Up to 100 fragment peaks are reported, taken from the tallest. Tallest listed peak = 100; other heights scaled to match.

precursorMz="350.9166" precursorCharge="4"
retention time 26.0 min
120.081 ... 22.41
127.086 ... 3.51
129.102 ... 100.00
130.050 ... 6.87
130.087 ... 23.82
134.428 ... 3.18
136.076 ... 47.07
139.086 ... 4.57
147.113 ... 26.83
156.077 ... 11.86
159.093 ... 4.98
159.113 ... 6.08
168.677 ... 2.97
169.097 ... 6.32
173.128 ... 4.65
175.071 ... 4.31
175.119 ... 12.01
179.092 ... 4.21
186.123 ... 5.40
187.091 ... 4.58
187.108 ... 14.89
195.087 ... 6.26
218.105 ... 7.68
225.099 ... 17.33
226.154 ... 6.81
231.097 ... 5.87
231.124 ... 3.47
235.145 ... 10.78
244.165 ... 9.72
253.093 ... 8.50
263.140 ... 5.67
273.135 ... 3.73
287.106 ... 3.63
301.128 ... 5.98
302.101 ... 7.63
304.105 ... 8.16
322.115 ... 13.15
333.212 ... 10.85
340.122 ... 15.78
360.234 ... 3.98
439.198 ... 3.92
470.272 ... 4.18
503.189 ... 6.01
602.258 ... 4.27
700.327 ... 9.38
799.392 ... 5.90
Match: VDSHYVDDHSVK, 99%
Precursor mass error: +0.3 ppm; Intensity explained: 50%; Bonds covered: 6 of 11; Measured neutral mass: 1399.637 Da; Order not fixed by the main ion series: V1-H4, S10-V11
Annotation: y1 at 147.113; y3 at 333.212; y4 at 470.272; y6 at 700.327; y7 at 799.392; b4 at 439.198; b5 at 602.258; y1-18 at 129.102; y1-17 at 130.087; a2 at 187.108; internal-DSHY at 503.189; imm(Y) at 136.076

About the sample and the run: Recorded for this sample: material: conidial surface peptides (trypsin shaving); medium: potato dextrose agar. The protease used was trypsin. Instrument | Q Exactive HF.